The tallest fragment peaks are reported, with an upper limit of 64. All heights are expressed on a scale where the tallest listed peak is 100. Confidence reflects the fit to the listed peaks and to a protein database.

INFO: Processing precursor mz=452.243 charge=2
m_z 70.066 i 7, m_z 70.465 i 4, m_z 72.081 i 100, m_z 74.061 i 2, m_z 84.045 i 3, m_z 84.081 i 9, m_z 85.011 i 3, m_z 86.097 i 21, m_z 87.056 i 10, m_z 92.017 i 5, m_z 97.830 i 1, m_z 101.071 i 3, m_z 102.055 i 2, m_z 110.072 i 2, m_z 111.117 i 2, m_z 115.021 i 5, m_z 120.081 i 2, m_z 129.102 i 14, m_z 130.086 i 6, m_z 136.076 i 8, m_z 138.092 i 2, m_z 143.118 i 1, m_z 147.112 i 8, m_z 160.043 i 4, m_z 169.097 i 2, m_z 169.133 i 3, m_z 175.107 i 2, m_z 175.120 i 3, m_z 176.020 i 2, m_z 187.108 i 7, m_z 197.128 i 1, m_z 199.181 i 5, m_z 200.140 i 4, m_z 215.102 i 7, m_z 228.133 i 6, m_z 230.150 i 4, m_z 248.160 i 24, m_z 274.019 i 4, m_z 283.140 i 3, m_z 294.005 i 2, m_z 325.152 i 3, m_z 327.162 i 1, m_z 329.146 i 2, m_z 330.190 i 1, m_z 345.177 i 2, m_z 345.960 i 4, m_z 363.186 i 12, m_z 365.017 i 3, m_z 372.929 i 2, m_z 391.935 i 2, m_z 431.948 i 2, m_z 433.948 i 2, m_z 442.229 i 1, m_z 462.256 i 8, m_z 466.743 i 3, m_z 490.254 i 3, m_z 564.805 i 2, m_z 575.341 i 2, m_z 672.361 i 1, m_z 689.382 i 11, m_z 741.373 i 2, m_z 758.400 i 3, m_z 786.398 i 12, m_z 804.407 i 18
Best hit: VS[Formyl]NLVDTK - probable
Elemental formula: C38H66N10O15
Calculated mass: 902.4709 Da
Intensity explained: 72%
Protein match: Dipeptidyl-peptidase-4 (SAMN05444388_101522, A0A1M5GQZ5)
Taxon: Flavobacterium johnsoniae
Interpreted peaks: [(72.081, "immonium V"), (248.160, "y2"), (86.097, "immonium L/I"), (804.407, "y7"), (129.102, "y1-H2O"), (786.398, "y7-H2O"), (363.186, "y3"), (689.382, "y6"), (87.056, "immonium N"), (84.081, "immonium K-NH3"), (462.256, "y4"), (147.112, "y1"), (187.108, "a2"), (215.102, "b2"), (228.133, "internal-NL"), (130.086, "y1-NH3"), (230.150, "y2-H2O"), (200.140, "internal-NL-CO"), (575.341, "y5"), (74.061, "immonium T"), (329.146, "b3"), (345.177, "y3-H2O"), (442.229, "b4"), (672.361, "y6-NH3")]

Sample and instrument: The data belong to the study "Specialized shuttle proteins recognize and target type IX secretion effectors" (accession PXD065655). Sampled organism(s): Flavobacterium johnsoniae. Sample conditions: strain: CJ1827 (streptomycin-resistant derivative of ATCC 17061); material: cell lysate; medium: Casitone Yeast Extract (CYE); extract: anti-GFP co-immunoprecipitation after DSSO cross-linking. Digestion: trypsin. Instrument for these spectra: Q Exactive Plus. Processing: isotope clusters collapsed and converted to charge 1; other peaks left as measured.